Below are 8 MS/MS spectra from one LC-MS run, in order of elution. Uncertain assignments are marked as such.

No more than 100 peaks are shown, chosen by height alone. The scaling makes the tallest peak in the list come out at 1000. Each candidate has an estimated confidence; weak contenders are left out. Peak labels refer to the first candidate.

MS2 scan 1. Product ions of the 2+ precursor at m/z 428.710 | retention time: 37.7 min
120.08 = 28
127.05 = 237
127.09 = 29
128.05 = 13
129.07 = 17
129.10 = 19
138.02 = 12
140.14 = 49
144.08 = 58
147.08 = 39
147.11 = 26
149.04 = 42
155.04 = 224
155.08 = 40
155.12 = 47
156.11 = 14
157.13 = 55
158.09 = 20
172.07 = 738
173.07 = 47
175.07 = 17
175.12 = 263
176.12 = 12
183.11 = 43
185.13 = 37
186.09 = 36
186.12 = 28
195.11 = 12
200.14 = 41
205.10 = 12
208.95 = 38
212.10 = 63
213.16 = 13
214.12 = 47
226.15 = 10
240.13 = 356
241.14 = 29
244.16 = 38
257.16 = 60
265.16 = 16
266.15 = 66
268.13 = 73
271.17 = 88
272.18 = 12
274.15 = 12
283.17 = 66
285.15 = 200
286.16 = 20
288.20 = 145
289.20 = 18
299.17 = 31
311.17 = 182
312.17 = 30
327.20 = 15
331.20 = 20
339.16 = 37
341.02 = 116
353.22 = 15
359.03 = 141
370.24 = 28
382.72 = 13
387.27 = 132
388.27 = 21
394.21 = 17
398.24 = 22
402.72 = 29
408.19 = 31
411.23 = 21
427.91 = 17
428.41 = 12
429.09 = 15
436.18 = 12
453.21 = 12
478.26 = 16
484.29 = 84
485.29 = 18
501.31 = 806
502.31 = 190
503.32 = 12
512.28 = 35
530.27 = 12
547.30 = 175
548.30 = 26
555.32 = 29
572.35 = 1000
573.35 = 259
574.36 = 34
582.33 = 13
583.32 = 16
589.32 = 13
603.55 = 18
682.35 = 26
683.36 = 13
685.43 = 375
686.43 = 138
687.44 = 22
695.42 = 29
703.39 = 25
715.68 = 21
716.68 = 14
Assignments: 147.11 (y1 +K), 244.16 (y2 +P), 331.20 (y3 +S), 478.26 (y4 +F), 682.35 (y6 +GF), 175.07 (b2 +SS), 129.10 (y1-18), 226.15 (y2-18), 147.08 (a2), 120.08 (immonium F), 683.36 (y6+i)
Top hit: SSGFFSPK
Certainty: uncertain, 55%
Precursor neutral mass: 855.405 Da

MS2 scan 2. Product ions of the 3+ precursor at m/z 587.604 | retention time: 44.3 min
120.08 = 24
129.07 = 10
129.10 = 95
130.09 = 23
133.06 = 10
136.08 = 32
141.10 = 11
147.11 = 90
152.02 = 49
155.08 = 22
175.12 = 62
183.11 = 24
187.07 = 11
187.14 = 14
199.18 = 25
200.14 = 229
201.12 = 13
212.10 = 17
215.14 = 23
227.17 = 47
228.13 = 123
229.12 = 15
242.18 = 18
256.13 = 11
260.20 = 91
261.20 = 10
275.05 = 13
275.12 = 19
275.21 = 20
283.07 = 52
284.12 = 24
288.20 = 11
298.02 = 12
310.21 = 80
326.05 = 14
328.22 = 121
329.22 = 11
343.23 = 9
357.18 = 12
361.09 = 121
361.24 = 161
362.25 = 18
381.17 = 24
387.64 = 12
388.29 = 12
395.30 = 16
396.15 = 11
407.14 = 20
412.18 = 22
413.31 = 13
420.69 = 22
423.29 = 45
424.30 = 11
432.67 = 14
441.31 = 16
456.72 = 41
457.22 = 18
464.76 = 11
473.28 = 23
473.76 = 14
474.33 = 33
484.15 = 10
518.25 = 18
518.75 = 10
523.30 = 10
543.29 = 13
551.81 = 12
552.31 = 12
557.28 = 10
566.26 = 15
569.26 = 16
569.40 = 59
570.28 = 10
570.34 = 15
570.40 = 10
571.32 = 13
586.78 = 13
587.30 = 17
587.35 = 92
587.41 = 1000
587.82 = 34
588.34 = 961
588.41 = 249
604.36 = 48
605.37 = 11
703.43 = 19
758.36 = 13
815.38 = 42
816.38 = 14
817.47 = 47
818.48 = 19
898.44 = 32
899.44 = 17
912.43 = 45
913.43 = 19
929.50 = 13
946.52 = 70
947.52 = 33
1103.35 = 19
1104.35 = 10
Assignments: 175.12 (y1 +R), 557.28 (y5), 758.36 (y8 +GSG), 815.38 (y9 +G), 912.43 (y10 +P), 456.72 (y10^2), 566.26 (b6), 457.22 (y10^2+i), 816.38 (y9+i), 913.43 (y10+i)
Top hit: QGPPGEPGEPGGSGPMGPR
Certainty: probable, 90%
Elemental formula: C73H113N23O26S; Bonds covered: 6 of 18; Precursor neutral mass: 1759.790 Da

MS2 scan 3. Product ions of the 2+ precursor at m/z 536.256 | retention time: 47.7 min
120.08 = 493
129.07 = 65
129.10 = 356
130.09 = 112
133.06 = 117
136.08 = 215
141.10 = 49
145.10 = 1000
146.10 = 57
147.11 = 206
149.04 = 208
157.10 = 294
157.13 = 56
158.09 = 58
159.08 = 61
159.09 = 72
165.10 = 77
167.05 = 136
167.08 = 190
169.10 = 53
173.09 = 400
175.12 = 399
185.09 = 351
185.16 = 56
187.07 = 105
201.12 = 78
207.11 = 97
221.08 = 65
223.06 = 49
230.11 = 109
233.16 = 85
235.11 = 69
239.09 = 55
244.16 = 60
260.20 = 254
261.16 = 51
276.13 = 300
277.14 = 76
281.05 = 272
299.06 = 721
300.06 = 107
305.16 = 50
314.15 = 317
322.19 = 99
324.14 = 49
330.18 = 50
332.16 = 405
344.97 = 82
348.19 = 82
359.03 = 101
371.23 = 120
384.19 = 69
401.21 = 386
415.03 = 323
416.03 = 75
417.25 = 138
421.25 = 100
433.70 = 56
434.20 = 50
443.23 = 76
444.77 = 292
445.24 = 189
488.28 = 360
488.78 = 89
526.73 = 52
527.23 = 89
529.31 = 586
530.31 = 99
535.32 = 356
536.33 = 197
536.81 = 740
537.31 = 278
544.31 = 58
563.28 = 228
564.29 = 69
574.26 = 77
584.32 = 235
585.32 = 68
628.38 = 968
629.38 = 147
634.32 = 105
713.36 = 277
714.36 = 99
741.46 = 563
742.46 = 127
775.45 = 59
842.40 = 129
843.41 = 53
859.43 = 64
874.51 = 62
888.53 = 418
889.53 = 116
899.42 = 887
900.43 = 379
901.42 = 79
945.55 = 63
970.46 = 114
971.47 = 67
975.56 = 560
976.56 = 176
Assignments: 175.12 (y1 +R), 322.19 (y2 +F), 421.25 (y3 +V), 584.32 (y4 +Y), 713.36 (y5 +E), 842.40 (y6 +E), 899.42 (y7 +G), 970.46 (y8 +A), 173.09 (b2 +TA), 230.11 (b3 +G), 158.09 (y1-17), 305.16 (y2-17), 145.10 (a2), 120.08 (immonium F), 136.08 (immonium Y), 146.10 (a2+i), 585.32 (y4+i), 714.36 (y5+i), 843.41 (y6+i), 900.43 (y7+i), 901.42 (y7+2i), 971.47 (y8+i)
Top hit: TAGEEYVFR
Certainty: secure, 99%
Elemental formula: C48H70N12O16; Bonds covered: 8 of 8; Precursor neutral mass: 1070.497 Da

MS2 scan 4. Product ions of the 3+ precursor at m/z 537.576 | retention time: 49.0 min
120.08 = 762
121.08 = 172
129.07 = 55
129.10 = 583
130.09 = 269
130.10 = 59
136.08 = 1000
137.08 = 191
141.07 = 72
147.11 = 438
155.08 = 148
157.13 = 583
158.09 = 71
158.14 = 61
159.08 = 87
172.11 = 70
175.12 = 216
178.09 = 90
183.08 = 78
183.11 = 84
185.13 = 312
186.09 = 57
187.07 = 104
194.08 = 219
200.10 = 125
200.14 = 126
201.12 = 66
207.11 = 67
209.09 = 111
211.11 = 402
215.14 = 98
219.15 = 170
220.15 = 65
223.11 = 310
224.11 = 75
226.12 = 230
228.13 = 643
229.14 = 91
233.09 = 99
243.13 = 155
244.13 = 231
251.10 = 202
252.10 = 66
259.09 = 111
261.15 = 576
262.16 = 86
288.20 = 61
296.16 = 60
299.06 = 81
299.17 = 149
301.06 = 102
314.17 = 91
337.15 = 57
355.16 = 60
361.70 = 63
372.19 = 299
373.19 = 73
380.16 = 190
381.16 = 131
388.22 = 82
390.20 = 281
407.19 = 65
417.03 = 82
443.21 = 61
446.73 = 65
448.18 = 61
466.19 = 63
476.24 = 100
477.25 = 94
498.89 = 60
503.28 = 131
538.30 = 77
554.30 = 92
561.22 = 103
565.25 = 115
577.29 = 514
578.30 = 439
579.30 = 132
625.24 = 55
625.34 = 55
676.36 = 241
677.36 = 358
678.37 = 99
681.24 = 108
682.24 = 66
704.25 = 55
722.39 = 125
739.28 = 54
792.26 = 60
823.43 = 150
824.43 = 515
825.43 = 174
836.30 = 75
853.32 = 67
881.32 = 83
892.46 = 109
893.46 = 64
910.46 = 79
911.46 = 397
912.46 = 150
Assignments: no ion series assigned
Top hit: none found
Precursor neutral mass: 1609.706 Da

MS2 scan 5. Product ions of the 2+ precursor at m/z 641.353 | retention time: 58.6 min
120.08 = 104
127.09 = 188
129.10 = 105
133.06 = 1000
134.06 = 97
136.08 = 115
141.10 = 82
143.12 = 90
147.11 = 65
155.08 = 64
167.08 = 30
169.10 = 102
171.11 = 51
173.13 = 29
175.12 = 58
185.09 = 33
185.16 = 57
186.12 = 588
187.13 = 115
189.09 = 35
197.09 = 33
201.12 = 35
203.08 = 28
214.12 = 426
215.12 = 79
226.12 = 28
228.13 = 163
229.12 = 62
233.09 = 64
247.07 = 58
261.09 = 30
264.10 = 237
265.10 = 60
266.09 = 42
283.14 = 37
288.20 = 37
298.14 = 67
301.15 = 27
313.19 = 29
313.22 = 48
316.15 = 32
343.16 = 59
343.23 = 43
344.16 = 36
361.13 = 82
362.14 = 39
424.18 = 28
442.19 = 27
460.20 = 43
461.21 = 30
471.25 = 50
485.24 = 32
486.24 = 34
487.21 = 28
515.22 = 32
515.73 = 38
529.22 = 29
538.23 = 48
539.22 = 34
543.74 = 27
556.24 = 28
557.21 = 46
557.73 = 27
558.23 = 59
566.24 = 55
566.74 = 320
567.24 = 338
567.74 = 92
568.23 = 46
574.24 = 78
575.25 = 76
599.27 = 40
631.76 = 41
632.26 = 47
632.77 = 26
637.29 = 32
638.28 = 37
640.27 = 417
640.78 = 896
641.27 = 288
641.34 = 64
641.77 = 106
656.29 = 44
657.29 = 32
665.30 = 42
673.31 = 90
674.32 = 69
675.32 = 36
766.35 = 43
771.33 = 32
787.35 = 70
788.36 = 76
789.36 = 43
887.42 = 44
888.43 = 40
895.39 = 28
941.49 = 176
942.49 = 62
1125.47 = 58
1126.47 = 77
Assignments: 147.11 (y1 +K), 343.23 (y3 +PV), 941.49 (y9), 471.25 (y9^2), 171.11 (b2 +GI), 228.13 (b3 +G), 129.10 (y1-18), 143.12 (a2), 942.49 (y9+i)
Top hit: GIGLPAETAEPVK
Certainty: outside chance, 30%
Precursor neutral mass: 1280.691 Da

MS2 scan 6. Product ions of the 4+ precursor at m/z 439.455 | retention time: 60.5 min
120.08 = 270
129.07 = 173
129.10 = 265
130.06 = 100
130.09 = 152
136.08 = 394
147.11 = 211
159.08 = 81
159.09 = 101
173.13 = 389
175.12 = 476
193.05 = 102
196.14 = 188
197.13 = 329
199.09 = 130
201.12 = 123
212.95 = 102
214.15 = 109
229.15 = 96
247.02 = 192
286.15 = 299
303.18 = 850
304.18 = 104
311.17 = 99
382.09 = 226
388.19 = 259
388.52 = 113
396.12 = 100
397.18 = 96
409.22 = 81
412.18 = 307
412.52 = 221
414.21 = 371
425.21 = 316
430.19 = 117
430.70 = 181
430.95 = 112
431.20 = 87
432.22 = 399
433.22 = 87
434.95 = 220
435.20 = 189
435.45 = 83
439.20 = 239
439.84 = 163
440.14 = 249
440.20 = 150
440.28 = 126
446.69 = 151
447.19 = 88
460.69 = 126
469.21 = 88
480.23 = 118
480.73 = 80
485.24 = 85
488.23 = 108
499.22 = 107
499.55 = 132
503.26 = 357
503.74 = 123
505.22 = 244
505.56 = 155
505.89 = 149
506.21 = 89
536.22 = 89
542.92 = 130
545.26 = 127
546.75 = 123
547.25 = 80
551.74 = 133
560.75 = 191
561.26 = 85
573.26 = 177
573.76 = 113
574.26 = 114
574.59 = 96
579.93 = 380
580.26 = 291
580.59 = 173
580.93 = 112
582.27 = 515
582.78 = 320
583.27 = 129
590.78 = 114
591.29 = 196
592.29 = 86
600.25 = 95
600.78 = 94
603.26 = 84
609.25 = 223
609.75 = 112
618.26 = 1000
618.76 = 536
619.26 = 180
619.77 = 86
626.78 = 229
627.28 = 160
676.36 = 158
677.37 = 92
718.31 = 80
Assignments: 175.12 (y1 +R), 303.18 (y2 +Q), 432.22 (y3 +E), 503.26 (y4 +A), 536.22 (y9^2), 600.25 (y10^2 +Q), 286.15 (y2-17), 414.21 (y3-18), 485.24 (y4-18), 311.17 (b3-18), 425.21 (b4-18), 214.15 (a2), 434.95 (precursor-18^4), 435.20 (precursor-17^4), 304.18 (y2+i), 433.22 (y3+i), 435.45 (precursor-17^4+i)
Top hit: QISNLQQSISDAEQR and a potassium ion in place of a proton (+37.956 Da), position not fixed by the fragments
Certainty: uncertain, 40%
Precursor neutral mass: 1753.791 Da

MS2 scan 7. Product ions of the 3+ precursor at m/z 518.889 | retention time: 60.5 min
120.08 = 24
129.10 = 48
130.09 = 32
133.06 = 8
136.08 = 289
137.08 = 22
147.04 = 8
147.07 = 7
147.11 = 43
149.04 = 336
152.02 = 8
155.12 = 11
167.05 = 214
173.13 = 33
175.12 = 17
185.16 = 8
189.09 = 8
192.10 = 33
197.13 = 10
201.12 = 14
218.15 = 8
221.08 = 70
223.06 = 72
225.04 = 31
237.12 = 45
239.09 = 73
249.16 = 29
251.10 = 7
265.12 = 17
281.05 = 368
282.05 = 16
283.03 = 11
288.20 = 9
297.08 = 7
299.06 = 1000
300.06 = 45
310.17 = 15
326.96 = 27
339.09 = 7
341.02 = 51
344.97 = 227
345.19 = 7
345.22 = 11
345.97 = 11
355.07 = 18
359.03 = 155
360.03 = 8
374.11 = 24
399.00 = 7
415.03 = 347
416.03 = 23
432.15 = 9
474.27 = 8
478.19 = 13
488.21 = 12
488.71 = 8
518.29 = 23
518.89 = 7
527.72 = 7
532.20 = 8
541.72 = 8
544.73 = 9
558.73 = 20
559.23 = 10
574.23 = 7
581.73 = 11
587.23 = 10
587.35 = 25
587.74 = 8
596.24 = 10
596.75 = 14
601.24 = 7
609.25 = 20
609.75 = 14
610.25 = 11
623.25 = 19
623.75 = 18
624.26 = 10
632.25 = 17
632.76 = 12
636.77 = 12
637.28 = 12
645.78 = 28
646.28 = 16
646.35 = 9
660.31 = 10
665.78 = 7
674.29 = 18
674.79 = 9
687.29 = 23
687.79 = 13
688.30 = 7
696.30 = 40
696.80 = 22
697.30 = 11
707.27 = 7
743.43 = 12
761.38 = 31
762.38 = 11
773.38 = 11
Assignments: 147.11 (y1 +K), 310.17 (y2 +Y), 488.21 (y8^2), 596.24 (y10^2 +TD), 645.78 (y11^2 +V), 696.30 (y12^2 +T), 265.12 (b2 +YT), 129.10 (y1-18), 130.09 (y1-17), 636.77 (y11-18^2), 687.29 (y12-18^2), 237.12 (a2), 518.89 (precursor^3), 136.08 (immonium Y), 137.08 (immonium Y+i), 488.71 (y8^2+i), 596.75 (y10^2+i), 637.28 (y11-18^2+i), 646.28 (y11^2+i), 687.79 (y12-18^2+i), 688.30 (y12-18^2+2i), 696.80 (y12^2+i), 697.30 (y12^2+2i)
Top hit: YTVTDLQAGEEYK plus a calcium ion in place of two protons (+37.947 Da), site not determined
Certainty: uncertain, 40%
Precursor neutral mass: 1553.645 Da

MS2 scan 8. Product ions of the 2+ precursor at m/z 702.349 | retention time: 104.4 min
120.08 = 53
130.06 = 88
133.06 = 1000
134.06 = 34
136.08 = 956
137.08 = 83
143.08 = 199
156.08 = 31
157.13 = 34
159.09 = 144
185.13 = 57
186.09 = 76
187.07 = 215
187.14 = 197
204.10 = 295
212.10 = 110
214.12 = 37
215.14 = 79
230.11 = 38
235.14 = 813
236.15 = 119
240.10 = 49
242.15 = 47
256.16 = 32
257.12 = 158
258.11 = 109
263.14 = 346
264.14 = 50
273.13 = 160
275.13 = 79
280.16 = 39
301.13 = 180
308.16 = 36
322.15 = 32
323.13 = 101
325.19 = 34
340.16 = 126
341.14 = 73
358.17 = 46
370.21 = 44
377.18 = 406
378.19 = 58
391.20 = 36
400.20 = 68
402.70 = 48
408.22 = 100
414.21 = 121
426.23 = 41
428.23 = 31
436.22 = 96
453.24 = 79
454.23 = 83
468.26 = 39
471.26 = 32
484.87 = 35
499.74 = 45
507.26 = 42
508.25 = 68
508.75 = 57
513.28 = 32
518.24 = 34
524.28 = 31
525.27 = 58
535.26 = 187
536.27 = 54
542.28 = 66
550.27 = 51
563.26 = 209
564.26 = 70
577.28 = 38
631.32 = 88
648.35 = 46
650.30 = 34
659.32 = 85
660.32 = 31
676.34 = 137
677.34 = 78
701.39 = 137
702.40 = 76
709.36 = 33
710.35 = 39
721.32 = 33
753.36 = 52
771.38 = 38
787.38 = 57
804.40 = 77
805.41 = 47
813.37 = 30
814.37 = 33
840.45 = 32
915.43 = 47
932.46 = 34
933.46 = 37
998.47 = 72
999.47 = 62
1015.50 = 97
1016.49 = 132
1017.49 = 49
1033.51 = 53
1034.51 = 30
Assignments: no ion series assigned
Top hit: no peptide assigned
Precursor neutral mass: 1402.683 Da

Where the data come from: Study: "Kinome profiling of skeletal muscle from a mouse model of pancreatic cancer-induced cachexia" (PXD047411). The sample comes from Mus musculus. Recorded for this sample: strain: C57BL/6J; material: quadriceps muscle; extract: multiplexed kinase inhibitor bead enrichment. Proteins were proteolysed with trypsin. Instrument: Q Exactive HF; fragmentation: HCD.